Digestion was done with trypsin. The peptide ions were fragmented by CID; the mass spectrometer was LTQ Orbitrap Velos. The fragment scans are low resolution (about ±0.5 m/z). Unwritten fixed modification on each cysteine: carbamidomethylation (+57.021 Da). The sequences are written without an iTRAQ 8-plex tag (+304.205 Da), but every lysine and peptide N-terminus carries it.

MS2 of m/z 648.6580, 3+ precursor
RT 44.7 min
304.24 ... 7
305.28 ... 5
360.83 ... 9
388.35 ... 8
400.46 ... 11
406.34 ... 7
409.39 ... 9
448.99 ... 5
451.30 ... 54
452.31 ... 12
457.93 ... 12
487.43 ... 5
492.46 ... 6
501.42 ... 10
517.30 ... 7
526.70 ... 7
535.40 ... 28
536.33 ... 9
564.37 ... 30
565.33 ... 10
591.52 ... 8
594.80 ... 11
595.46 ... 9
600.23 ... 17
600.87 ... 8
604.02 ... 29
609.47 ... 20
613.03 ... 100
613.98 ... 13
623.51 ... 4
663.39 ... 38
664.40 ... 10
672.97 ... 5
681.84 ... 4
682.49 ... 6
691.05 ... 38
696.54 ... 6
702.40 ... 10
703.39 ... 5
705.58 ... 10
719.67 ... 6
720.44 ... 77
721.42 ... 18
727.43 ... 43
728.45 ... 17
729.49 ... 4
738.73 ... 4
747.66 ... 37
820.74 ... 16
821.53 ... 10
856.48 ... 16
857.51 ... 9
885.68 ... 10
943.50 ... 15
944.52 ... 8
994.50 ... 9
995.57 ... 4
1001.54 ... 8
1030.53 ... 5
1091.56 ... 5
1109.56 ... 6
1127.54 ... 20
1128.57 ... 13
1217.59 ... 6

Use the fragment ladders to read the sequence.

Precursor (3+) at m/z 648.6580: neutral mass 1942.952 Da.

y series | from C-terminus | start H2O + H+ (19.018):
y2 304.24: +285.22 = possibly E + R, or V + W
y3 451.30: +147.06 = F
y4 564.37: +113.07 = L/I
y5 727.43: +163.06 = Y
y6 856.48: +129.05 = E
y7 943.50: +87.02 = S
y8 1030.53: +87.03 = S
y9 1127.54: +97.01 = P
Difference between MH+ and the last y ion: 816.42 = unidentified residues

b series, read from the N-terminus, starting from a proton (1.007):
b1 406.34: +405.33 = T with the terminal +304.21
b2 535.40: +129.06 = E
b3 663.39: +127.99 = Q
b4 720.44: +57.05 = G
b? 1001.54: +281.10 = unidentified residues
b? 1217.59: +216.05 = possibly D + T, or E + S

Given the precursor mass, the b ion at 720.44 and the y ion at 1127.54 break bonds that are 96.99 apart: P

Sequence with mass gaps: TEQGPPSSEYLF<gap 285.22>. Each L may be isoleucine.

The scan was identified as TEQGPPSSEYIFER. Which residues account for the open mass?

- ER: calculated 285.144, observed 285.22
The whole peptide comes to 1942.958 Da, against 1942.952 measured.

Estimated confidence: secure, 99%
Peak annotations:
m/z 304.24: y2
m/z 406.34: b1
m/z 409.39: b5++
m/z 451.30: y3
m/z 452.31: y3 isotope
m/z 457.93: b6++
m/z 492.46: b7-H2O++
m/z 501.42: b7++
m/z 517.30: b2-H2O
m/z 535.40: b2
m/z 536.33: b2 isotope
m/z 564.37: y4
m/z 565.33: y4 isotope
m/z 604.02: y10-H2O++
m/z 609.47: b9++
m/z 613.03: y10++
m/z 663.39: b3
m/z 664.40: b3 isotope
m/z 681.84: b10-H2O++
m/z 691.05: b10++
m/z 696.54: y12-H2O++
m/z 702.40: b4-H2O
m/z 705.58: y12++
m/z 720.44: b4
m/z 721.42: b4 isotope
m/z 727.43: y5
m/z 728.45: y5 isotope
m/z 747.66: b11++
m/z 856.48: y6
m/z 857.51: y6 isotope
m/z 885.68: b13++
m/z 943.50: y7
m/z 944.52: y7 isotope
m/z 1001.54: b7
m/z 1030.53: y8
m/z 1109.56: y9-H2O
m/z 1127.54: y9
m/z 1128.57: y9 isotope
m/z 1217.59: b9